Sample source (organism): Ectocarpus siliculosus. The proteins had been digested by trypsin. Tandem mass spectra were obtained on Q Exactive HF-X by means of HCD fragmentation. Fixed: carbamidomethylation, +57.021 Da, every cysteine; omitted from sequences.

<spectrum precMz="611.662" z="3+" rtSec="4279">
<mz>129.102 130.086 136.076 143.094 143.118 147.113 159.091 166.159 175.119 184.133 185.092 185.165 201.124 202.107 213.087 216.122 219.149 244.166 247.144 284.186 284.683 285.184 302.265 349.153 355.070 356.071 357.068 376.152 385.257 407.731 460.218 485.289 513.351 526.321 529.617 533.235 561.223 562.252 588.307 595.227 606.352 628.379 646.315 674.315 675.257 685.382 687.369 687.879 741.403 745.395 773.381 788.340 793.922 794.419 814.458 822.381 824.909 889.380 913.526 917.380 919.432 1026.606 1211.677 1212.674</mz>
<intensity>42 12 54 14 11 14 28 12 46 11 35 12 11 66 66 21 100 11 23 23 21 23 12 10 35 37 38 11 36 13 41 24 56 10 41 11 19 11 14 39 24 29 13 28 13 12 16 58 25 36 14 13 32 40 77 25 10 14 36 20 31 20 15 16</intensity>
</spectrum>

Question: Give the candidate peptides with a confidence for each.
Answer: FVPDYGGALVWDKPLR [firm]

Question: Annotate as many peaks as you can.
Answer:
  175.119 y1+
  385.257 y3+
  513.351 y4+
  628.379 y5+
  814.458 y6+
  407.731 y6++
  913.526 y7+
  1026.606 y8+
  1211.677 y11+
  606.352 y11++
  687.879 y12++
  745.395 y13++
  793.922 y14++
  529.617 y14+++
  247.144 b2+
  219.149 a2+
  185.092 int. PD-CO
  213.087 int. PD
  349.153 int. YGGA
  376.152 int. PDY
  136.076 Y immonium
  159.091 W immonium
  794.419 y14++ isotope
  1212.674 y11+ isotope